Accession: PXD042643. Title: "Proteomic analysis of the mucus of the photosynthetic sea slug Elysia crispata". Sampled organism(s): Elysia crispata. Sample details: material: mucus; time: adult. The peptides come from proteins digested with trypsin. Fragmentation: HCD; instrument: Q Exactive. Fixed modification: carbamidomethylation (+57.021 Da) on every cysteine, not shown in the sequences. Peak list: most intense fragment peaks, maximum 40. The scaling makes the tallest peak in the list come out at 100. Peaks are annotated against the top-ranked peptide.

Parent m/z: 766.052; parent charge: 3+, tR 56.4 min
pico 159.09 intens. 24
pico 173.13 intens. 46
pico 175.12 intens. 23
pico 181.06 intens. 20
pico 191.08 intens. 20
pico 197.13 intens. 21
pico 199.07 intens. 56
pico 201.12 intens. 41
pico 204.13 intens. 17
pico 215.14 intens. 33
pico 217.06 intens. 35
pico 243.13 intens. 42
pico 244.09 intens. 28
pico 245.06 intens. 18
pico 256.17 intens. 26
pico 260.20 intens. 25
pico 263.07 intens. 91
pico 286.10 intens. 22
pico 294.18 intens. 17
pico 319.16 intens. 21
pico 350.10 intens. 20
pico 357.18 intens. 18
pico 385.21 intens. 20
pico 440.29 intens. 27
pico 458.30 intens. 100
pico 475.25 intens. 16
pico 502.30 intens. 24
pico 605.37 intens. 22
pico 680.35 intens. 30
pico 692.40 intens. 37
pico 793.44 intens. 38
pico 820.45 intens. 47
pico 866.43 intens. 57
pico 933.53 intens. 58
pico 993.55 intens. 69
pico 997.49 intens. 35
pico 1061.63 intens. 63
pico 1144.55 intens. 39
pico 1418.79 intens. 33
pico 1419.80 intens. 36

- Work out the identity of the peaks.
  260.20 [y2 +LK], 458.30 [y4 +PT], 605.37 [y5 +F], 692.40 [y6 +S], 820.45 [y7 +Q], 933.53 [y8 +I], 1061.63 [y9 +K], 1418.79 [y12 +EEV], 263.07 [b2 +M[+15.9949]D], 350.10 [b3 +S], 440.29 [y4-H2O], 294.18 [y5-H2O²⁺], 199.07 [b2-CH4SO], 245.06 [b2-H2O], 286.10 [b3-CH4SO], 357.18 [NEI internal], 1419.80 [y12 isotope]

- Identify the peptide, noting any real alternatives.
  M[+15.9949]DSTANEIEEVKIQSFPTLK
Assignment confidence: 99%

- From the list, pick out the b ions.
  b2 and b3.